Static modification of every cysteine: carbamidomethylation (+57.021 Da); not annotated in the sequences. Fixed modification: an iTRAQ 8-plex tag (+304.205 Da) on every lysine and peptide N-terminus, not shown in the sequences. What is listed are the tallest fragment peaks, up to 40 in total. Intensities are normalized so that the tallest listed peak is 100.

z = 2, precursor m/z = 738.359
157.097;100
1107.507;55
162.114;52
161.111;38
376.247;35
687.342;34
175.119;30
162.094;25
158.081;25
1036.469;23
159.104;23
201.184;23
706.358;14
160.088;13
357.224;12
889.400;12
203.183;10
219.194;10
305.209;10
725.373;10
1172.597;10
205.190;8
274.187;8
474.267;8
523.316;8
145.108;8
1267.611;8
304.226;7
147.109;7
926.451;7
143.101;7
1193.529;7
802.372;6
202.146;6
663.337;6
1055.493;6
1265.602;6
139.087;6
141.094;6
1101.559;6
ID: AFSDSNEM(ox)VR
Probability: 0.90
Modifications: oxidation on M8; Formula: C54[13C]7H98N17[15N]O22S; Bond coverage: 7 of 9; Protein match: Importin N-terminal domain-containing protein (PHATRDRAFT_29967, B7G8T5); Residues: 426-435; Neutral mass: 1474.703 Da; Residues whose order the peaks leave open: S3-D4, S5-N6
Ion assignments:
* 175.119 = y1
* 274.187 = y2
* 376.247 = b1
* 523.316 = b2
* 725.373 = b4
* 926.451 = b6
* 1055.493 = b7
* 357.224 = y3-CH4SO
* 687.342 = y6-CH4SO
* 802.372 = y7-CH4SO
* 889.400 = y8-CH4SO
* 1036.469 = y9-CH4SO
* 706.358 = precursor-CH4SO^2

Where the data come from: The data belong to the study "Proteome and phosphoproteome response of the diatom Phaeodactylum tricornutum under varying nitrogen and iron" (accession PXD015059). The biological material was derived from Phaeodactylum tricornutum. The sample: material: cells. Protein cleavage by trypsin. Mass spectrometer: LTQ Orbitrap Velos.